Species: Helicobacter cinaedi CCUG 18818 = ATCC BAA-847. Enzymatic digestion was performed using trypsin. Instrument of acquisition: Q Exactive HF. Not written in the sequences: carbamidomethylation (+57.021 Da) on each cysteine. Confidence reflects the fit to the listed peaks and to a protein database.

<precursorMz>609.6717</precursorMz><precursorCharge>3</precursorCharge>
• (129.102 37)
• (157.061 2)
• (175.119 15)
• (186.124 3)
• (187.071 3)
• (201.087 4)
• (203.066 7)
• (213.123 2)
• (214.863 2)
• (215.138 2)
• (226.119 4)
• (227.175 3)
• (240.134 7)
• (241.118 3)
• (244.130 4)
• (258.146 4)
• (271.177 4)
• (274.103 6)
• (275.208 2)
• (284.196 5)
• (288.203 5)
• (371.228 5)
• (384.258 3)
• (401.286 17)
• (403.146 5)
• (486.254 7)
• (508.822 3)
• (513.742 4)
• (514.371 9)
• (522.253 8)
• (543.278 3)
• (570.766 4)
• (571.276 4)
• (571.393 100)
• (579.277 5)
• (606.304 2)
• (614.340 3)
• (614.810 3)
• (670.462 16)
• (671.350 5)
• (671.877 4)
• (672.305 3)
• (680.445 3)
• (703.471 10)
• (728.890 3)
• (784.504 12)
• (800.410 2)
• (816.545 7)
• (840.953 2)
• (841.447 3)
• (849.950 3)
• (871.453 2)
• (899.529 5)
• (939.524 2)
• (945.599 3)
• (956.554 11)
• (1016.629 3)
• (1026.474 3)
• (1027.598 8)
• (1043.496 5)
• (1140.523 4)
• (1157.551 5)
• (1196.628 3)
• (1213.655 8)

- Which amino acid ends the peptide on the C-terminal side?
  Arginine (R).

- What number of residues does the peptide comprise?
  17 residues.

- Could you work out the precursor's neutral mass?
  1825.993 Da, from (m/z − 1.00728) × 3.

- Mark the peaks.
  * 571.393 = y5+
* 401.286 = y3+
* 670.462 = y6+
* 175.119 = y1+
* 784.504 = y7+
* 956.554 = y9+
* 514.371 = y4+
* 1027.598 = y10+
* 1213.655 = y12+
* 522.253 = b10++
* 486.254 = b4+
* 240.134 = b2-H2O+
* 288.203 = y2+
* 899.529 = y8+
* 1157.551 = b11+
* 1043.496 = b10+
* 284.196 = internal GIL
* 579.277 = b11++
* 371.228 = b3+
* 1140.523 = b11-NH3+
* 271.177 = y2-NH3+
* 258.146 = b2+
* 201.087 = internal EA
* 570.766 = b11-NH3++
* 513.742 = b10-NH3++
* 244.130 = internal DK
* 187.071 = internal GE
* 841.447 = y16-NH3++
* 186.124 = internal KG
* 227.175 = internal IL
* 384.258 = y3-NH3+
* 849.950 = y16++
* 1196.628 = y12-NH3+
* 728.890 = y14++
* 1026.474 = b10-NH3+
* 241.118 = b2-NH3+
* 840.953 = y16-H2O++
* 939.524 = y9-NH3+
* 800.410 = b7+
* 871.453 = b8+

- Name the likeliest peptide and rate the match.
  {"KELDKGEAGDNVGILLR": 0.99}
Further peaks fit a co-eluting peptide: SDAEITTLLKK [z=2] - b2+ 203.066, b3+ 274.103, y2+ 275.208, b4+ 403.146, y6+ 703.471, y8+ 945.599, y9+ 1016.629